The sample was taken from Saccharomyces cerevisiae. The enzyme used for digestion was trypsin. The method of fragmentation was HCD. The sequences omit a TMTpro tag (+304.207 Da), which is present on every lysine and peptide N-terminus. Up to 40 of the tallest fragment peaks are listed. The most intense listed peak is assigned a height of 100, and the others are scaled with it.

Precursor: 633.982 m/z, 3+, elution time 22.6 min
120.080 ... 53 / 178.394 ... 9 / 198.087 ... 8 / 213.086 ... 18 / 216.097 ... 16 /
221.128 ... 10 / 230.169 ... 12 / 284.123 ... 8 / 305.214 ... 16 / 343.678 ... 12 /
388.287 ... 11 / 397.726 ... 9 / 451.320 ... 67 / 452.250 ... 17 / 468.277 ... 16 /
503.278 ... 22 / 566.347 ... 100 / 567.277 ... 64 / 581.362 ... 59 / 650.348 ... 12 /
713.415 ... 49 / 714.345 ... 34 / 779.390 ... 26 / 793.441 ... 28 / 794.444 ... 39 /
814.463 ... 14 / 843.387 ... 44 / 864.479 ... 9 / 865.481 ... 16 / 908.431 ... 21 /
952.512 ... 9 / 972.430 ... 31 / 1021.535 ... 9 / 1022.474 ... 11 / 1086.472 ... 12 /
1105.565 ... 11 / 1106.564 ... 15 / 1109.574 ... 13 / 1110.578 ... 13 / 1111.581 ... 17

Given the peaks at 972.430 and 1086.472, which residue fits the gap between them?
The observed gap, 114.042, agrees with the residue mass of asparagine (N), 114.043.

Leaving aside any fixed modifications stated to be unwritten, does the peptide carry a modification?
Yes. Mods: oxidation on M1.

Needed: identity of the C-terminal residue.
That is lysine (K).

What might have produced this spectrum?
{"M(ox)DFEENTFDK": 0.99}

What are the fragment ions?
imm F at 120.080 | internal NT-H2O at 198.087 | internal NT at 216.097 | cleaved tag at 305.214 | y1 at 451.320 | b1 at 452.250 | b2-CH4SO at 503.278 | y2 at 566.347 | b2 at 567.277 | b3-CH4SO at 650.348 | y3 at 713.415 | b3 at 714.345 | b4-CH4SO at 779.390 | y4 at 814.463 | b4 at 843.387 | b5-CH4SO at 908.431 | b5 at 972.430 | b6-CH4SO at 1022.474 | b6 at 1086.472

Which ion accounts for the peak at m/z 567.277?
m/z 567.277 is identified as b2, representing the first 2 residues (MD), charge 1+.

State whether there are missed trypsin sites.
None were missed.

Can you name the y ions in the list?
y1, y2, y3 and y4.